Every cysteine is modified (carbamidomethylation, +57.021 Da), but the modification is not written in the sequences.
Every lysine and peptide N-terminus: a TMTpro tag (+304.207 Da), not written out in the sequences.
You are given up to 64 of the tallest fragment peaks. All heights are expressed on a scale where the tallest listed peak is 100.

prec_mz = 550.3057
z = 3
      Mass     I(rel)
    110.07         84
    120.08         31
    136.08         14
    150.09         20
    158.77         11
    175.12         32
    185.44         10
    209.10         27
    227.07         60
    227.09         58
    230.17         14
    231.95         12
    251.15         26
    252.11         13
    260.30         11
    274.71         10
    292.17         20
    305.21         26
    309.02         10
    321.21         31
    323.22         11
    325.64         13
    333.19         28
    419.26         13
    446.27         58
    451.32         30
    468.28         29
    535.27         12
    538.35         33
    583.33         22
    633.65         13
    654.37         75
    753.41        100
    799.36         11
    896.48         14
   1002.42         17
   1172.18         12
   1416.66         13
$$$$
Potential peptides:
1. YVADLEAHLGTR 0.99
Mass error: +2.9 ppm
Cleavages seen: 7 of 11
Observed mass: 1647.895 Da
Residues whose order the peaks leave open: V2-D4, L5-E6, G10-T11
Annotated peaks: imm H 110.07, imm Y 136.08, y1 175.12, internal-AH 209.10, internal-HL 251.15, y5²⁺ 292.17, cleaved tag 305.21, y3 333.19, y4 446.27, b1 468.28, y5 583.33, y6 654.37, b4 753.41, y8 896.48

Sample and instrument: The protein sample was treated with trypsin for digestion. Instrument | Orbitrap Exploris 480. Charge deconvolution was applied to those fragments whose charge was readable.